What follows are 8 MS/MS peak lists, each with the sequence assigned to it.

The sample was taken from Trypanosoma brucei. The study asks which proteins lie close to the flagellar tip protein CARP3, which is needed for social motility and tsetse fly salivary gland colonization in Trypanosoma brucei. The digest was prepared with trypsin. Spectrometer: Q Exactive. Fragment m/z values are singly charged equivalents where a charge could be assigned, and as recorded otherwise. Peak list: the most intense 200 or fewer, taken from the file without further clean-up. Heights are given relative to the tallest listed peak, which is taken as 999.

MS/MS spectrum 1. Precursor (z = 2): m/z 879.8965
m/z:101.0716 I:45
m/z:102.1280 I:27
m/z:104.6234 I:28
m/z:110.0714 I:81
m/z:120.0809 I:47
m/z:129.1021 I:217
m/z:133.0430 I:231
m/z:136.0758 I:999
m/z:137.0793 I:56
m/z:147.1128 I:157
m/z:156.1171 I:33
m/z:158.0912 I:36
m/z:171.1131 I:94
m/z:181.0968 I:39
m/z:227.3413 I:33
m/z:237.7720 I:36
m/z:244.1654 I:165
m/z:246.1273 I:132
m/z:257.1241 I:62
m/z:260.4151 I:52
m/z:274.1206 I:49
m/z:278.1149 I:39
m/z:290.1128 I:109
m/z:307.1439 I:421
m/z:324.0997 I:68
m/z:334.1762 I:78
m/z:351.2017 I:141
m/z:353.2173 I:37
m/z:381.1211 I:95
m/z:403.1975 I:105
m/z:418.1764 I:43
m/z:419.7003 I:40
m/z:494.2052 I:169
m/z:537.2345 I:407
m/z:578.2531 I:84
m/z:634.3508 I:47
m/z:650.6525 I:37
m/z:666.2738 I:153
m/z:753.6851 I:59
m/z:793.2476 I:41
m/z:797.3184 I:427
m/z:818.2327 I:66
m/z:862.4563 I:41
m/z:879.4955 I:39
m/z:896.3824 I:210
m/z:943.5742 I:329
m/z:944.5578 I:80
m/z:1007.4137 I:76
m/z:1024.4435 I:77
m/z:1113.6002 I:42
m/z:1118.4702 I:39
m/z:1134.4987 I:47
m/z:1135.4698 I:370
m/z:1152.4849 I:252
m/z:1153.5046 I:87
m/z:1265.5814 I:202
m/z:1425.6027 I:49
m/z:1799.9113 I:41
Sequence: LGYC[+57.0215]IQQVMETEC[+57.0215]K (0.99)
Error: -0.1 ppm
Marked peaks: 101.0716 immonium Q; 129.1021 y1-H2O; 133.0430 immonium C(cam); 136.0758 immonium Y; 137.0793 immonium Y isotope; 147.1128 y1; 171.1131 b2; 246.1273 internal-C[+57.0215]I-CO; 257.1241 internal-QQ; 274.1206 internal-C[+57.0215]I; 290.1128 y2-NH3; 307.1439 y2; 324.0997 internal-YC[+57.0215]; 334.1762 b3; 381.1211 internal-GYC[+57.0215]; 418.1764 y3-H2O; 494.2052 b4; 537.2345 y4; 666.2738 y5; 797.3184 y6; 896.3824 y7; 1007.4137 y8-NH3; 1024.4435 y8; 1134.4987 y9-H2O; 1135.4698 y9-NH3; 1265.5814 y10; 1425.6027 y11

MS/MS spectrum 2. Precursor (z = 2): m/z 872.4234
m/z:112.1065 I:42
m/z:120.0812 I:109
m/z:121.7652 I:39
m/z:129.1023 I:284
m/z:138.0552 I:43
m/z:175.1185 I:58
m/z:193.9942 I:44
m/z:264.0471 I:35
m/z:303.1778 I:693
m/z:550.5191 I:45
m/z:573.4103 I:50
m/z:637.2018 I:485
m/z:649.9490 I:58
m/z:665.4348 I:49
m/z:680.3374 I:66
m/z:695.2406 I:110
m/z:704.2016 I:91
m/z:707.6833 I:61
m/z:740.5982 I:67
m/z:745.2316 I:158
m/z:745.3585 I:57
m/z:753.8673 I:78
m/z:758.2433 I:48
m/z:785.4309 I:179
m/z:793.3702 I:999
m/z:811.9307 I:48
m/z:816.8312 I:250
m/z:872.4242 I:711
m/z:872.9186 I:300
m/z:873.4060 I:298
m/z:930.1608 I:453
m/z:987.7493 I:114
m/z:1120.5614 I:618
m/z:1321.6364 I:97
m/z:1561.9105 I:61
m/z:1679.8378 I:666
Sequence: KFM[+15.9949]SNPTEIYVDQR (0.90)
Error: +1.4 ppm
Marked peaks: 120.0812 immonium F; 175.1185 y1; 303.1778 y2; 680.3374 y5; 872.4242 prec++; 872.9186 prec++ isotope; 1120.5614 y9; 1321.6364 y11

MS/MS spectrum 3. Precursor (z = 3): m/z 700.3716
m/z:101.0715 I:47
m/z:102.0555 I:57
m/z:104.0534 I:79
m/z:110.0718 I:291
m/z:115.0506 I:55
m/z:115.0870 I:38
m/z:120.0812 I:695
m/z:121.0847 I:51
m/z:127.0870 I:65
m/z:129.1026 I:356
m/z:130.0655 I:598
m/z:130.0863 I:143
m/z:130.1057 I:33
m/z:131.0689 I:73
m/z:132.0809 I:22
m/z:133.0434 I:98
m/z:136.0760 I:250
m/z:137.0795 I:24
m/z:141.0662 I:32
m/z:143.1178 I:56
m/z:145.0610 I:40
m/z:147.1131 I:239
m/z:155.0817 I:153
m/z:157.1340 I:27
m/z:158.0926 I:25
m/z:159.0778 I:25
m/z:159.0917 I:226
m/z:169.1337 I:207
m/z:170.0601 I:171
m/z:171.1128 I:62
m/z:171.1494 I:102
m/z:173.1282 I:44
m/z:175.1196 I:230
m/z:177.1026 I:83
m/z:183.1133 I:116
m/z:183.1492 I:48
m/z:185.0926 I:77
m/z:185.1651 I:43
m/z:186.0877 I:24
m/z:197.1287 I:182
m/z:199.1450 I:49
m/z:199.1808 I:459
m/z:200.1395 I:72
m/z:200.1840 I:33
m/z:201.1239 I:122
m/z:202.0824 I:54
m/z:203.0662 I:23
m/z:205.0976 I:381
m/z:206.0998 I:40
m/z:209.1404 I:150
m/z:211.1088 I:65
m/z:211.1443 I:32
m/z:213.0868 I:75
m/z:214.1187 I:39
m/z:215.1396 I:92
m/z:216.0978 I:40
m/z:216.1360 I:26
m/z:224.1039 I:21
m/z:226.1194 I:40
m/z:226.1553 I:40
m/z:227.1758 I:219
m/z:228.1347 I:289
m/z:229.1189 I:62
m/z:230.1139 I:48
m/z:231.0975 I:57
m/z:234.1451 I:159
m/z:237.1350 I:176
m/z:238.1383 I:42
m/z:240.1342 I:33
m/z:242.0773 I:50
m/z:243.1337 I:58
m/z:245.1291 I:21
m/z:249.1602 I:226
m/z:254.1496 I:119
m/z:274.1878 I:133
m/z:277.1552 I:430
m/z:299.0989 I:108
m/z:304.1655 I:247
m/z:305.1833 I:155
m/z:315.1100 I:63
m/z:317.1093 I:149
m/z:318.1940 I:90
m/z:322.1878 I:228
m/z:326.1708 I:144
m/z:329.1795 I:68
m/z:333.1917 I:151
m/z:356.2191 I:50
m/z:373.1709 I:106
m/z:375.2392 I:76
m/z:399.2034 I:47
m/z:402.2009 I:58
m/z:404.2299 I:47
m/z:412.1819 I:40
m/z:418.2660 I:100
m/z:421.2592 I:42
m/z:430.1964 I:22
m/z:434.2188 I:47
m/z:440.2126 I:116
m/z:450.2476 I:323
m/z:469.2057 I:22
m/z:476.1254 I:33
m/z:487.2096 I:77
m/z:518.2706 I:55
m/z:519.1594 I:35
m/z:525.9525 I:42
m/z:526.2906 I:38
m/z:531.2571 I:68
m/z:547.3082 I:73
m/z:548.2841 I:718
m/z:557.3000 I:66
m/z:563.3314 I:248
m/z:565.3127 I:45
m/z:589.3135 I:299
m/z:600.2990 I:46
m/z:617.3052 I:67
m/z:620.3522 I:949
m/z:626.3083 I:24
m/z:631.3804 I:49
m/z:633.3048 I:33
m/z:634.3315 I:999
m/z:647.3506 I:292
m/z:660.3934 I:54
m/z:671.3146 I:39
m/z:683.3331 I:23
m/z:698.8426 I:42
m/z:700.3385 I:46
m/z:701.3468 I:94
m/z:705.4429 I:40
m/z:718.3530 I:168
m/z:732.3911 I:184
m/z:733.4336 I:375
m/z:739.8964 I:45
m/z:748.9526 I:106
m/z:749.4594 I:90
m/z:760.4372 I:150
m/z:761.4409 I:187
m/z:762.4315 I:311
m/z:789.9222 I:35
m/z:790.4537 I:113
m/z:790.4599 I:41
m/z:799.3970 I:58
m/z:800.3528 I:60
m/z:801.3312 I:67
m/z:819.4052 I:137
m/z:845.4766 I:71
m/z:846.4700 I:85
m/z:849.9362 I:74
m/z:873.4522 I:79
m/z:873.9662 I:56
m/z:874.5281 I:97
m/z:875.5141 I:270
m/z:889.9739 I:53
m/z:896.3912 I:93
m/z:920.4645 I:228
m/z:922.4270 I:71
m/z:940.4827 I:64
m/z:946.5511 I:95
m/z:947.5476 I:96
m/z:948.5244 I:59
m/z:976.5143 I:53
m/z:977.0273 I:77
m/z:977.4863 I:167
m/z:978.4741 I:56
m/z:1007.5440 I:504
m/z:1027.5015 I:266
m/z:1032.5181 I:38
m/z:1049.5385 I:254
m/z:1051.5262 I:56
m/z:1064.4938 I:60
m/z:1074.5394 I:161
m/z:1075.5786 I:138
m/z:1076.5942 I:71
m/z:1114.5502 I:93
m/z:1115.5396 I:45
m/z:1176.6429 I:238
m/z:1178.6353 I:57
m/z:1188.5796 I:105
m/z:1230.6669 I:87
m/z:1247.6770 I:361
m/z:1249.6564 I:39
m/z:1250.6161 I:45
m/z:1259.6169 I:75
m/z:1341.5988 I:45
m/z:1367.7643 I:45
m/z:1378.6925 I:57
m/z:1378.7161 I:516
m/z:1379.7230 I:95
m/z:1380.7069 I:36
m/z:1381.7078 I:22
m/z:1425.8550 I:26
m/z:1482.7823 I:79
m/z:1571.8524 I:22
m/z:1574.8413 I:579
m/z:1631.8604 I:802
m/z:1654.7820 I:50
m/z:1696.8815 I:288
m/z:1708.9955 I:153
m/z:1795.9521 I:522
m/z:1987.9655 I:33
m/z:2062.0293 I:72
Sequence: FGVVVDDHDQLLTLEIASK (0.99)
Error: -0.8 ppm
Marked peaks: 101.0715 immonium Q; 102.0555 immonium E; 110.0718 immonium H; 120.0812 immonium F; 121.0847 immonium F isotope; 129.1026 y1-H2O; 130.0863 y1-NH3; 130.1057 y1-H2O isotope; 147.1131 y1; 177.1026 a2; 201.1239 y4-NH3++; 205.0976 b2; 206.0998 b2 isotope; 216.1360 y2-H2O; 234.1451 y2; 304.1655 b3; 305.1833 y3; 322.1878 y6-NH3++; 418.2660 y4; 547.3082 y5; 660.3934 y6; 761.4409 y7; 874.5281 y8; 889.9739 y16-NH3++; 976.5143 y18++; 1367.7643 y12; 1482.7823 y13; 1696.8815 y15; 1795.9521 y16

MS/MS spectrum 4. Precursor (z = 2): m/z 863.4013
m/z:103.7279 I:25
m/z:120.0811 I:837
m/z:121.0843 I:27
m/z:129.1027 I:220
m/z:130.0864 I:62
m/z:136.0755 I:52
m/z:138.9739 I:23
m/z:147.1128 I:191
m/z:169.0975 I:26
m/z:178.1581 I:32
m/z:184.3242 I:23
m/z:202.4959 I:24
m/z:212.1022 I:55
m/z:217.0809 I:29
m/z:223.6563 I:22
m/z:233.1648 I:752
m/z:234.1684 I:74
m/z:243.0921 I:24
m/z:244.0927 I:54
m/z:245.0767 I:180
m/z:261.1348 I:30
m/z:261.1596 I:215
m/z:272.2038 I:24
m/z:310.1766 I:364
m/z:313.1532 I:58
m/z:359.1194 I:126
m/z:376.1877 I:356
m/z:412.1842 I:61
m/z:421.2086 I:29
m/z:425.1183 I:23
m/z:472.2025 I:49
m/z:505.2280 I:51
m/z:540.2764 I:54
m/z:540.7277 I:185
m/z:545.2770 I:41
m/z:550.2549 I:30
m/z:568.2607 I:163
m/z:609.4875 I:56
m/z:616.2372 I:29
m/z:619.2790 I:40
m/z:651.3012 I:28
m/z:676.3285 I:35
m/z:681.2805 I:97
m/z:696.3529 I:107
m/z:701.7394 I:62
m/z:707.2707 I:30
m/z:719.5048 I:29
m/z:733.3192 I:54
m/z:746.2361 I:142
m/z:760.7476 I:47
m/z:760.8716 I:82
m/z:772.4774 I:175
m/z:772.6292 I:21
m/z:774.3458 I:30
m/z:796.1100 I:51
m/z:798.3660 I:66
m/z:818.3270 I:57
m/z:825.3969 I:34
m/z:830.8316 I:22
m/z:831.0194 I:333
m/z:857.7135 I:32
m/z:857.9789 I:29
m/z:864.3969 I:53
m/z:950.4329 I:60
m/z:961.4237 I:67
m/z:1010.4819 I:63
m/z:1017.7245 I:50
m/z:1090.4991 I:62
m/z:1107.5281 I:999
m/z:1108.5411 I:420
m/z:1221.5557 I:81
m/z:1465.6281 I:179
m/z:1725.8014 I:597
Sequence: FLDENPNAEKEEYK (0.99)
Error: -0.8 ppm
Marked peaks: 120.0811 immonium F; 121.0843 immonium F isotope; 129.1027 y1-H2O; 130.0864 y1-NH3; 136.0755 immonium Y; 147.1128 y1; 212.1022 internal-NP; 217.0809 internal-DE-CO; 233.1648 a2; 234.1684 a2 isotope; 244.0927 internal-EN; 245.0767 internal-DE; 261.1596 b2; 310.1766 y2; 359.1194 internal-DEN; 376.1877 b3; 412.1842 internal-PNAE; 421.2086 y3-H2O; 472.2025 internal-LDEN; 505.2280 b4; 540.2764 internal-PNAEK; 550.2549 y4-H2O; 568.2607 y4; 619.2790 b5; 696.3529 y5; 733.3192 y12++; 825.3969 y6; 1010.4819 y8; 1090.4991 y9-NH3; 1107.5281 y9; 1108.5411 y9 isotope; 1221.5557 y10; 1465.6281 y12; 1725.8014 prec

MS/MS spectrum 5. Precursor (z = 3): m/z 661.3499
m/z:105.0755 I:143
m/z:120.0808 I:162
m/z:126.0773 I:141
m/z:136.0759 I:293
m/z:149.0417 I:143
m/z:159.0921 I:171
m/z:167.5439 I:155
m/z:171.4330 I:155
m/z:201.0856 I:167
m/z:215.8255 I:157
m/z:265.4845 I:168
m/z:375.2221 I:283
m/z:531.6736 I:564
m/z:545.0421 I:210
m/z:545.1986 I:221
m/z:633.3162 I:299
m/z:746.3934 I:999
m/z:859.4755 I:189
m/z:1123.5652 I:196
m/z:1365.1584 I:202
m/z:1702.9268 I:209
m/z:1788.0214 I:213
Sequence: [-17.0265]-QKEQLELAAELLEEDLK (0.90)
Error: +1.2 ppm
Marked peaks: 375.2221 y3; 633.3162 y5; 746.3934 y6; 859.4755 y7; 1123.5652 b10

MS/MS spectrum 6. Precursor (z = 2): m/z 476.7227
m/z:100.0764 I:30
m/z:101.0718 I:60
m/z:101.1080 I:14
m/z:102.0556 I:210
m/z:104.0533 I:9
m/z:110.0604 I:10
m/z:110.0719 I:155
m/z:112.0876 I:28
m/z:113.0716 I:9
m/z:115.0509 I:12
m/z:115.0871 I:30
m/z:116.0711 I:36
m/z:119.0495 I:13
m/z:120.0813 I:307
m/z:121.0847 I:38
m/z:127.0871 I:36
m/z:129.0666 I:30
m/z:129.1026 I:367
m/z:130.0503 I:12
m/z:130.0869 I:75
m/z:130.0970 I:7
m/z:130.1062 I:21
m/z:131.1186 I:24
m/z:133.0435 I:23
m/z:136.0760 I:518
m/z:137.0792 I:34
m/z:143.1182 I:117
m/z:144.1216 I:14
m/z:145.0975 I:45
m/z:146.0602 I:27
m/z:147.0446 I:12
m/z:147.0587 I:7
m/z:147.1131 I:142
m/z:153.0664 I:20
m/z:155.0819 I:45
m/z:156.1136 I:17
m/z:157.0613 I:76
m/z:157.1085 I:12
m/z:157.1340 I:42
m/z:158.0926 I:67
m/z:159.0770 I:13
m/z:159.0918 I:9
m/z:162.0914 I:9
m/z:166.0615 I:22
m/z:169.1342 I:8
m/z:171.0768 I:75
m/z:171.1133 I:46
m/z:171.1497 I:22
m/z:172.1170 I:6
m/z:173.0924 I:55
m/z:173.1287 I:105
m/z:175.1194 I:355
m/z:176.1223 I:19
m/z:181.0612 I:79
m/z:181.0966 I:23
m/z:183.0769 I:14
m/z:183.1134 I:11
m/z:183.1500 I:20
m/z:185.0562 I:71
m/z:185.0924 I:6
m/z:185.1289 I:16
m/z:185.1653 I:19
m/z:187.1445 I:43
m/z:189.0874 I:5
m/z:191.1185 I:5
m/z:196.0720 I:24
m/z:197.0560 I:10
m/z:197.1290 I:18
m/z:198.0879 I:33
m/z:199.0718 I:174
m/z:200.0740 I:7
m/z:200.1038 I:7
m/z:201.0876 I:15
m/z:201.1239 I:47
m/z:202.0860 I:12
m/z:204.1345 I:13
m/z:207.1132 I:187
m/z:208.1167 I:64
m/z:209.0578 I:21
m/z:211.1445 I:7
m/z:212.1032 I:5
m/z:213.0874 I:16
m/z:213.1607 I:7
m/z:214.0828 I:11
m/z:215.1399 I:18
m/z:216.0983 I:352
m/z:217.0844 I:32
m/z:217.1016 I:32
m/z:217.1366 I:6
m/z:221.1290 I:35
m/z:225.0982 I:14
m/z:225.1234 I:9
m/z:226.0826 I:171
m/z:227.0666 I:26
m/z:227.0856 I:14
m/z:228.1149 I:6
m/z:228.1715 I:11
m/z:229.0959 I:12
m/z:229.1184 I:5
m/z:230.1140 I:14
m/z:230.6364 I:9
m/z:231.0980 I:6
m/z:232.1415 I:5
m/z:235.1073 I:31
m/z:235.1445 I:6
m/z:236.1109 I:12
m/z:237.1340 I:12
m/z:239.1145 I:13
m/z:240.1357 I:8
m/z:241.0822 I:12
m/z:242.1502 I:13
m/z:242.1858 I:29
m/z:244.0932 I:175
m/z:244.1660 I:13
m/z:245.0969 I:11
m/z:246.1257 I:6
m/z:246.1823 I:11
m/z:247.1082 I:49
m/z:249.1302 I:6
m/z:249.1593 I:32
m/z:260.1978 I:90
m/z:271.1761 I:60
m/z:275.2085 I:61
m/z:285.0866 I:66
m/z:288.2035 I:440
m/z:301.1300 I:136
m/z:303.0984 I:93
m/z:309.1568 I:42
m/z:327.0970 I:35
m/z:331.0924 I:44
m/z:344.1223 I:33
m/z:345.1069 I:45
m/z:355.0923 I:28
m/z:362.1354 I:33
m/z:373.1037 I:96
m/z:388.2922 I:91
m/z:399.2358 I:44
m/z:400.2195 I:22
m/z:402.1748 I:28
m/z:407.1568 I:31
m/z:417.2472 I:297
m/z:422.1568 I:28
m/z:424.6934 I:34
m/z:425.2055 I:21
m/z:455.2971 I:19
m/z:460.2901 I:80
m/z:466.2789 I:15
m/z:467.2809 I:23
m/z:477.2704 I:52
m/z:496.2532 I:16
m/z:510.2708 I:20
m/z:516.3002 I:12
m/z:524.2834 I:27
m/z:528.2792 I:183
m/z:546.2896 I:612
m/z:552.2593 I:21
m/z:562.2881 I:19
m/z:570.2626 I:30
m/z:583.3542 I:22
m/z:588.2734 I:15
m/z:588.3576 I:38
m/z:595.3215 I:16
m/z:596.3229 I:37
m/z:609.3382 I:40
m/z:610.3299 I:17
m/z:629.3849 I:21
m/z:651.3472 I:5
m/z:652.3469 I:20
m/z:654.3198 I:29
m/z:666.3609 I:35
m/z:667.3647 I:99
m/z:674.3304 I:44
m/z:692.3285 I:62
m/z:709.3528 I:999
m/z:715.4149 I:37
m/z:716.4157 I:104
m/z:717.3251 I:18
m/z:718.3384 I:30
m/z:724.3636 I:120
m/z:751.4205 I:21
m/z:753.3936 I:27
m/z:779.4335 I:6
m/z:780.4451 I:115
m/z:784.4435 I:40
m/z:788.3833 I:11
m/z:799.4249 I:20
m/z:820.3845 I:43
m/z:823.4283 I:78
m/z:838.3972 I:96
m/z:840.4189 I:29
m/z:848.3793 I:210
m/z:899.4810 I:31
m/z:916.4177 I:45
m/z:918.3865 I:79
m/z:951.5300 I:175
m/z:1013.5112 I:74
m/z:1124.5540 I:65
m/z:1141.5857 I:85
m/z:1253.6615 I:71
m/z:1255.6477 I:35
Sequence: NEYEELR (0.99)
Error: +1.1 ppm
Marked peaks: 102.0556 immonium E; 112.0876 immonium R-NH3; 136.0760 immonium Y; 137.0792 immonium Y isotope; 157.1085 y1-H2O; 158.0926 y1-NH3; 175.1194 y1; 176.1223 y1 isotope; 216.0983 a2; 217.1016 a2 isotope; 226.0826 b2-H2O; 227.0666 b2-NH3; 227.0856 b2-H2O isotope; 244.0932 b2; 245.0969 b2 isotope; 271.1761 y2-NH3; 288.2035 y2; 399.2358 y3-H2O; 400.2195 y3-NH3; 407.1568 b3; 417.2472 y3; 422.1568 internal-EYE; 528.2792 y4-H2O; 546.2896 y4; 692.3285 y5-NH3; 709.3528 y5; 820.3845 y6-H2O; 838.3972 y6

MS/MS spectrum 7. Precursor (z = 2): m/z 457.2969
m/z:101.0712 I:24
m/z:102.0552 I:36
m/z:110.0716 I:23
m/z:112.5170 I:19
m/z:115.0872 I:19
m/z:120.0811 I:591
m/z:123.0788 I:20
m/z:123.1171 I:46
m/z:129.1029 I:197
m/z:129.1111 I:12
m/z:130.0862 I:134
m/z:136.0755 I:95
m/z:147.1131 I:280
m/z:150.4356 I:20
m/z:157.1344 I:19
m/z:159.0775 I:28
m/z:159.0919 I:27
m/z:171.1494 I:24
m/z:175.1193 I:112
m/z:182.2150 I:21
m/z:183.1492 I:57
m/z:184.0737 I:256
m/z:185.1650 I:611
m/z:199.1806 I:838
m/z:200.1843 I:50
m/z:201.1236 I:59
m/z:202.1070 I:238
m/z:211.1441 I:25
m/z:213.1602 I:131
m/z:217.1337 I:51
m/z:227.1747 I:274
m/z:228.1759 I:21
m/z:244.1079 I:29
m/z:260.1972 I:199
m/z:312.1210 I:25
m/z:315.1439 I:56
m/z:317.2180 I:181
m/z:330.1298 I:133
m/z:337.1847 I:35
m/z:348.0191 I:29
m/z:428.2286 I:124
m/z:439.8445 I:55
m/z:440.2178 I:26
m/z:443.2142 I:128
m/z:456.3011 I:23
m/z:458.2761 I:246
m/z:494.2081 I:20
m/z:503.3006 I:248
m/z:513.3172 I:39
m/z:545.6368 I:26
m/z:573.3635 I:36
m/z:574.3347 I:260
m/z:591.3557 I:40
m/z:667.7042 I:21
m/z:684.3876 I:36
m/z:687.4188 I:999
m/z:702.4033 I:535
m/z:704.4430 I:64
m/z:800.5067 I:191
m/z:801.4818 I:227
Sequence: LLLAWGLK (0.99)
Error: -0.5 ppm
Marked peaks: 129.1029 y1-H2O; 130.0862 y1-NH3; 147.1131 y1; 159.0919 immonium W; 199.1806 a2; 200.1843 a2 isotope; 227.1747 b2; 228.1759 b2 isotope; 244.1079 internal-WG; 260.1972 y2; 315.1439 internal-AWG; 317.2180 y3; 428.2286 internal-LAWG; 503.3006 y4; 574.3347 y5; 687.4188 y6; 800.5067 y7

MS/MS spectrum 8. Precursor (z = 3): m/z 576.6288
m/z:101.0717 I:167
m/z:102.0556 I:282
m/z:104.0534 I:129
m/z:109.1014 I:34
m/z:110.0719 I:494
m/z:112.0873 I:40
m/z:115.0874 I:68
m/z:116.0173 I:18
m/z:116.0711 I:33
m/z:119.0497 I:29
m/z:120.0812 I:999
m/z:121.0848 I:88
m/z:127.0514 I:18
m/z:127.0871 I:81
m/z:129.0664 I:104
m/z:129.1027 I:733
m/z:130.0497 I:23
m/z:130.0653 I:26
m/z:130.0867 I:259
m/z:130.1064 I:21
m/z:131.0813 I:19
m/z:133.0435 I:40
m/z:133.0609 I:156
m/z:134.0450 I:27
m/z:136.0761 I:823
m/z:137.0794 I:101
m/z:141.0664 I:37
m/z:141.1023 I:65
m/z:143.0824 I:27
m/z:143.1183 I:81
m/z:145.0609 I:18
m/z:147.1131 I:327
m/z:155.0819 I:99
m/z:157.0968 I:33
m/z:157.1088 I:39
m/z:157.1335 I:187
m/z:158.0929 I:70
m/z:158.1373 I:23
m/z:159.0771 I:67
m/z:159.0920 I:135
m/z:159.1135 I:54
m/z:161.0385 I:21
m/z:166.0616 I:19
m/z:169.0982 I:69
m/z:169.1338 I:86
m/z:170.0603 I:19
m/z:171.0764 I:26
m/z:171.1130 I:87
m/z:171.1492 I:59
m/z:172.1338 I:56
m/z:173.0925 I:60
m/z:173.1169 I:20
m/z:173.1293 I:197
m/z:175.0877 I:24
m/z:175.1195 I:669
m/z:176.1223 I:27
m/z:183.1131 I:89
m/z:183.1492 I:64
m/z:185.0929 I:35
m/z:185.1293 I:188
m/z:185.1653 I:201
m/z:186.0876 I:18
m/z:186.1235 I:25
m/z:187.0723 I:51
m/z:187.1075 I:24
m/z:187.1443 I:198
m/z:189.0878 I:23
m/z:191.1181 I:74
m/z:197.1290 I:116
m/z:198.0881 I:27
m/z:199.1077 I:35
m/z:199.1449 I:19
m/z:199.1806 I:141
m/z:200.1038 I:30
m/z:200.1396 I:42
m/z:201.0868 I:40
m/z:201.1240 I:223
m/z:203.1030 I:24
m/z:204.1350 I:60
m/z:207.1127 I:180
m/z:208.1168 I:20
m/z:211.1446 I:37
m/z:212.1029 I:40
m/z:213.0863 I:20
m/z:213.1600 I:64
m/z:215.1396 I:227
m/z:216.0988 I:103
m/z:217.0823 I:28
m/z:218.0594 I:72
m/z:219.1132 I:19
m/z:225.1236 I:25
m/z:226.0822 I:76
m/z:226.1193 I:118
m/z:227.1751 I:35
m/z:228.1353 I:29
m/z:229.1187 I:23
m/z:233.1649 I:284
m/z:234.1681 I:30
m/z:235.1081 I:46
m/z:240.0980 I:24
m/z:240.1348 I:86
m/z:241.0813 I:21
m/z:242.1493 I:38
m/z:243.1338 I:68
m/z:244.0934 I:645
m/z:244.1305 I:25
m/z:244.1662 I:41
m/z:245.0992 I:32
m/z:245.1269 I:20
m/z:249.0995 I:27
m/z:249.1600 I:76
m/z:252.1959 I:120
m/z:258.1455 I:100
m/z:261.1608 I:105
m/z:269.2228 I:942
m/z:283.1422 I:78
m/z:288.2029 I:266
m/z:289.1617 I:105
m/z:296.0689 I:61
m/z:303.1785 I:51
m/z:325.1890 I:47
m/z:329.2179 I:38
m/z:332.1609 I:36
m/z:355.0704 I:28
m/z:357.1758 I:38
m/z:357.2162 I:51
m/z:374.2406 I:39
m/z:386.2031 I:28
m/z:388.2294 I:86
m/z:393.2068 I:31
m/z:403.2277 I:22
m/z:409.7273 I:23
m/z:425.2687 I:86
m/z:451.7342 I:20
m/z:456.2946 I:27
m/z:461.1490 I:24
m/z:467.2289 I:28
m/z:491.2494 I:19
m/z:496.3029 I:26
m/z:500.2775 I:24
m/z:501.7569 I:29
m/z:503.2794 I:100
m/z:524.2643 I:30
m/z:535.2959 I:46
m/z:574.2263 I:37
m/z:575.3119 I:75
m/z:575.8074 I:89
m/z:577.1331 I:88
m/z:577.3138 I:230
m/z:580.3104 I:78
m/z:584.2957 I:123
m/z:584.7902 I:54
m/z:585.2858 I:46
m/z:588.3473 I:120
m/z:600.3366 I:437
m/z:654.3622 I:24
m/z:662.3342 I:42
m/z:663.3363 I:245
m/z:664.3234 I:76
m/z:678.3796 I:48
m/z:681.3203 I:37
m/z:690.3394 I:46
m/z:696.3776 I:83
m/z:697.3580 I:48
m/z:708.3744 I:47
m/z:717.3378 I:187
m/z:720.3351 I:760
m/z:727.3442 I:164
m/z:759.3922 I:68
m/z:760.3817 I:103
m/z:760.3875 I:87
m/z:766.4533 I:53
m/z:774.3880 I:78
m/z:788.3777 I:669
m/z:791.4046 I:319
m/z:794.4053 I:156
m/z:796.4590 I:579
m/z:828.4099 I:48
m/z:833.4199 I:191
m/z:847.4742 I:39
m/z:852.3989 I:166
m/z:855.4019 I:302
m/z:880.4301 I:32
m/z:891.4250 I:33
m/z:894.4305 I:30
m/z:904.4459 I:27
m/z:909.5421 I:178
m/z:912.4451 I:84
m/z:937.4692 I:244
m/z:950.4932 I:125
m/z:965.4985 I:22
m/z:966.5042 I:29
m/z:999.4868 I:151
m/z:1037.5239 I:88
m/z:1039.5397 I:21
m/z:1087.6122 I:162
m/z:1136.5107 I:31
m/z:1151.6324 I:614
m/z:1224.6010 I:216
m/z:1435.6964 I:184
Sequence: LFGSVGPASSEAEALHR (0.98)
Error: +0.4 ppm
Marked peaks: 102.0556 immonium E; 110.0719 immonium H; 112.0873 immonium R-NH3; 120.0812 immonium F; 121.0848 immonium F isotope; 157.1088 y1-H2O; 158.0929 y1-NH3; 175.1195 y1; 176.1223 y1 isotope; 233.1649 a2; 234.1681 a2 isotope; 261.1608 b2; 425.2687 y3; 491.2494 y9-H2O++; 496.3029 y4; 584.2957 y11++; 662.3342 y13++; 678.3796 y6-H2O; 696.3776 y6; 894.4305 y8-H2O; 912.4451 y8; 999.4868 y9; 1224.6010 y12